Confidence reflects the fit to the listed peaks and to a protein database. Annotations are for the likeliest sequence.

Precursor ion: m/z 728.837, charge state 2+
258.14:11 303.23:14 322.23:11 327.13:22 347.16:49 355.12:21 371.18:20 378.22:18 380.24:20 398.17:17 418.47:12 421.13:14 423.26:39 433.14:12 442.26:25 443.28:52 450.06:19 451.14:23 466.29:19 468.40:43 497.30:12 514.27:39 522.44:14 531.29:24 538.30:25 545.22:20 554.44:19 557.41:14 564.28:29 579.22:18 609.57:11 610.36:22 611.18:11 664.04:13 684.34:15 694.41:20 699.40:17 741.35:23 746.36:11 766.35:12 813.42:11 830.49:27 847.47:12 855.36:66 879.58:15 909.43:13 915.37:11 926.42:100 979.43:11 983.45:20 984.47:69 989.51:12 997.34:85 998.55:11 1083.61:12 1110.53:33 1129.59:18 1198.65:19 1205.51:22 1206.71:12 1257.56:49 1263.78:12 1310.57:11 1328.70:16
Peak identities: 926.42 (y8+), 997.34 (y9+), 855.36 (y7+), 443.28 (b4-NH3+), 1257.56 (y11+), 347.16 (b3+), 514.27 (b5-NH3+), 1110.53 (y10+), 830.49 (b8-NH3+), 442.26 (b4-H2O+), 531.29 (b5+), 741.35 (y6+), 1205.51 (b11-H2O+), 610.36 (y5+), 371.18 (y6++), 699.40 (b7-NH3+), 1328.70 (y12+), 989.51 (b9-H2O+), 847.47 (b8+), 979.43 (y9-H2O+ or a9+), 611.18 (y5+ isotope), 1310.57 (b12+)
First choice: QAFLAANMC[+57.0215]SESK
Reliability: 99%
Bond coverage: 9 of 12; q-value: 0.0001; Stretches of unproven order: C9-S12

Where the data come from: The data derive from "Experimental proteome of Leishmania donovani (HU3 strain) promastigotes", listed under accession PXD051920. Source organism: Leishmania donovani. Experimental condition: strain: HU3; material: promastigote cells; time: mid-logarithmic growth phase; medium: RPMI with 10% fetal bovine serum and hemin. Protein cleavage by trypsin. Data were collected on LTQ Orbitrap Velos. Expect fragment mass errors of up to 0.5 m/z.